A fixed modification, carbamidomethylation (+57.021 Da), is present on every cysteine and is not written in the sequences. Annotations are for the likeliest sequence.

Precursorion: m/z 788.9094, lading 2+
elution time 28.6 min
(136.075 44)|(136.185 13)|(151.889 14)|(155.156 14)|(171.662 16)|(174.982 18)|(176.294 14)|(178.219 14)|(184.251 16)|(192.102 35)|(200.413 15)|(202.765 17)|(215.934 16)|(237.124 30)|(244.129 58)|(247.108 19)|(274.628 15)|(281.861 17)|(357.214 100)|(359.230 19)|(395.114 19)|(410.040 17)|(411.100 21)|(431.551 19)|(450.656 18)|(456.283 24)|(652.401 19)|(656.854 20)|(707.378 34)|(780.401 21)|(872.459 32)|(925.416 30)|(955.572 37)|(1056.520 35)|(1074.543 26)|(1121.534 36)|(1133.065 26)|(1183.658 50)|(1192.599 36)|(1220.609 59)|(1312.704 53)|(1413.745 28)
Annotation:
136.075,immonium Y
237.124,a2
244.129,y2
247.108,b2-H2O
357.214,y3
456.283,y4
652.401,y6
656.854,y11²⁺
707.378,y12²⁺
780.401,prec-NH3²⁺
925.416,b7
955.572,y8
1121.534,b9
1183.658,y10
1220.609,b10
1312.704,y11
1413.745,y12
Sequence: YTENNFRPVVID[Dehydrated]K (confidence 0.85)
Elemental formula: C72H109N19O21
Theoretical neutral mass: 1575.8045 Da
Explained intensity: 57%
Backbone bonds with an ion: 8 of 12
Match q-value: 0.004
Order not fixed by the main ion series: F6-R7, P8-V9, D12-K13

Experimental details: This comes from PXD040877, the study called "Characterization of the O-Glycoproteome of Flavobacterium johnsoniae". Material from Flavobacterium johnsoniae UW101 was analysed. The sample: strain: UW101; extract: SDS-PAGE gel bands, trypsin digest. Proteins were cut into peptides with trypsin. Instrument = Orbitrap Fusion Lumos.